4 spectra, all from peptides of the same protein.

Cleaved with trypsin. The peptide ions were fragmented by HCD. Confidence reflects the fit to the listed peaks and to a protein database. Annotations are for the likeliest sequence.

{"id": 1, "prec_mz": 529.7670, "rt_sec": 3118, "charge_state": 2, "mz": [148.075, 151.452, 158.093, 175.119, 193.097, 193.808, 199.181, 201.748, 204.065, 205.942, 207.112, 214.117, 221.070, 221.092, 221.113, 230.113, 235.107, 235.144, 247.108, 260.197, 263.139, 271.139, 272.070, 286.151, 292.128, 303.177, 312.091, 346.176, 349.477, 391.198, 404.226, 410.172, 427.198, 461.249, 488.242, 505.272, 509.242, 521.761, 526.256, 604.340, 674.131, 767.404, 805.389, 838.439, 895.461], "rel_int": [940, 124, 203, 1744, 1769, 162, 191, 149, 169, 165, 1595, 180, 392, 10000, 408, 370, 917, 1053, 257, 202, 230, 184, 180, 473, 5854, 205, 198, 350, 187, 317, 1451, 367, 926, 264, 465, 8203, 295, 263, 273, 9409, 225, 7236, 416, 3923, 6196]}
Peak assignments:
158.09 y1-17
175.12 y1
193.10 a2
207.11 int AY-28
221.09 b2
230.11 int TQ
235.11 int AY
235.14 int YV-28
263.14 int YV
286.15 y2-17
292.13 b3
303.18 y2
391.20 int GAYV
404.23 y3
488.24 y4-17
505.27 y4
604.34 y5
767.40 y6
838.44 y7
895.46 y8
Proposed sequence: YGAYVTTQR (prob. 99%)

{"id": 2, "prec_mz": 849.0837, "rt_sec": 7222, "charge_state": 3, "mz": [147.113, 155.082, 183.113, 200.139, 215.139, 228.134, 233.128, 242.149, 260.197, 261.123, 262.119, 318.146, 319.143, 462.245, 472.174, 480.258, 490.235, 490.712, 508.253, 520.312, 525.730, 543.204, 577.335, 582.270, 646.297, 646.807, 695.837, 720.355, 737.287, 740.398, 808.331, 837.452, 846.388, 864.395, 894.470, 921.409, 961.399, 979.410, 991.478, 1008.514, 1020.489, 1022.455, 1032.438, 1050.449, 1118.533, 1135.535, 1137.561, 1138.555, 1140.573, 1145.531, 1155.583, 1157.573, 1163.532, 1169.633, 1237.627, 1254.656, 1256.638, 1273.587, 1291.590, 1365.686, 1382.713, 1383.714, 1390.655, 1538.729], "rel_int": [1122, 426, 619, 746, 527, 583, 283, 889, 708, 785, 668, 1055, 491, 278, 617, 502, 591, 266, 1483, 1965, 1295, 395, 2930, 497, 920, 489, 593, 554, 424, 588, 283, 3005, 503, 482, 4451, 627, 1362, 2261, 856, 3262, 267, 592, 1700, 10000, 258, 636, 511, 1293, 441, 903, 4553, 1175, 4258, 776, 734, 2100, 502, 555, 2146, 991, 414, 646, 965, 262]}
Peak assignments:
147.11 y1
155.08 int GP
200.14 int QV-28
215.14 a2
228.13 int QV
233.13 int PY-28
242.15 int IQ
260.20 y2
261.12 int PY
262.12 int FN
318.15 int GPY
319.14 int FNG
480.26 a5
490.24 b5-18
508.25 b5
520.31 y4
525.73 b11^2+
543.20 int PDSGDA
577.34 y5
582.27 b12^2+
646.30 b13^2+
695.84 b14^2+
740.40 y6
837.45 y7
894.47 y8
961.40 b10-18
979.41 b10
991.48 y9-17
1008.51 y9
1022.46 a11
1032.44 b11-18
1050.45 b11
1135.54 a12
1138.56 y10-17
1145.53 b12-18
1155.58 y10
1163.53 b12
1237.63 y11-17
1254.66 y11
1273.59 b13-18
1291.59 b13
1365.69 y12-17
1382.71 y12
1383.71 y12 isotope
1390.66 b14
Proposed sequence: ELGAHPDSGDAIQVFNGPYGPYIK (prob. 99%)

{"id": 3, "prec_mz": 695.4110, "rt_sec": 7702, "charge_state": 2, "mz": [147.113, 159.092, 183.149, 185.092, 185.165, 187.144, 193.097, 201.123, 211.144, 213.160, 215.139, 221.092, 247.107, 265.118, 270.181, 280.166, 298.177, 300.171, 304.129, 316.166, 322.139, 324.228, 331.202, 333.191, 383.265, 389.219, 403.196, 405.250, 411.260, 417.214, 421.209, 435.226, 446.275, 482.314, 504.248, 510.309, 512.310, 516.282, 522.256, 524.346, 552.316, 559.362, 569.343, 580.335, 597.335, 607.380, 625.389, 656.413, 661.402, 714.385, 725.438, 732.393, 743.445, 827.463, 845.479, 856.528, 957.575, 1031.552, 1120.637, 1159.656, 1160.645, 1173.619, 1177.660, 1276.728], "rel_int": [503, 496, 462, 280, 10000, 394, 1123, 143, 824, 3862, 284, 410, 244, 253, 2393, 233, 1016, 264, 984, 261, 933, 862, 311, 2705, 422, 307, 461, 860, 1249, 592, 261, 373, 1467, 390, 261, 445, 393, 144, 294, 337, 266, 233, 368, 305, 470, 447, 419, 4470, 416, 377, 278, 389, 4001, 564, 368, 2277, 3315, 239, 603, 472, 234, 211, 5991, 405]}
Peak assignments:
147.11 y1
159.09 imm W
183.15 int PL-28
185.09 int SP
185.17 a2
187.14 int TI-28
193.10 int GY-28
201.12 int IS
211.14 int PL
213.16 b2
215.14 int TI
221.09 int GY
247.11 int YT-18
265.12 int YT
270.18 b3
280.17 int ISP-18
298.18 int ISP
300.17 int LW
304.13 int GYT-18
316.17 y2-17
322.14 int GYT
324.23 int PLL
333.19 y2
411.26 int ISPL
421.21 int VGYT
435.23 int GYTI
446.28 y3
510.31 int PLLW
516.28 b5-18
559.36 y4
656.41 y5
725.44 y6-18
743.45 y6
856.53 y7
957.58 y8
1120.64 y9
1159.66 y10-18
1177.66 y10
1276.73 y11
Proposed sequence: LVGYTISPLLWK (prob. 99%)

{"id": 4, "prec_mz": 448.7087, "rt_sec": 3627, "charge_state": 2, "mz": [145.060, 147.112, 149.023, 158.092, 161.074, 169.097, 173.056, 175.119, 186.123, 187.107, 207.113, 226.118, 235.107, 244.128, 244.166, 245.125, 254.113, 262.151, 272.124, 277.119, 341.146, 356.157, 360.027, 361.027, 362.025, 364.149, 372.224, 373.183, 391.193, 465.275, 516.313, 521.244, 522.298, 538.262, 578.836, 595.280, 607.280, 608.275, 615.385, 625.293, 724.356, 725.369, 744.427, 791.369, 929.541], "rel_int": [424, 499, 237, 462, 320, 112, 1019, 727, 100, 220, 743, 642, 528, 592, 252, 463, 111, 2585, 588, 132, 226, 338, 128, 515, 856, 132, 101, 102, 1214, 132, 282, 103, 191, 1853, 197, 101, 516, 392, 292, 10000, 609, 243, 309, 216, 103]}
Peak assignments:
145.06 a2
158.09 y1-17
169.10 int VS-18
173.06 b2
175.12 y1
187.11 int VS
207.11 int SF-28
235.11 int SF
244.13 a3
245.13 y2-17
254.11 b3-18
262.15 y2
272.12 b3
277.12 int FE
341.15 b4-18
364.15 int SFE
373.18 y3-18
391.19 y3
538.26 y4
607.28 y5-18
625.29 y5
724.36 y6
Proposed sequence: DGVSFESR (prob. 99%)

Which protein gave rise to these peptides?
DNA topoisomerase 1 (topA, A0A1Z3NAT3, Bdellovibrio bacteriovorus).

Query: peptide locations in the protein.
LVGYTISPLLWK (166-177), DGVSFESR (221-228), YGAYVTTQR (626-634), ELGAHPDSGDAIQVFNGPYGPYIK (796-819).

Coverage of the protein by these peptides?
Coverage 6% (53/907 residues).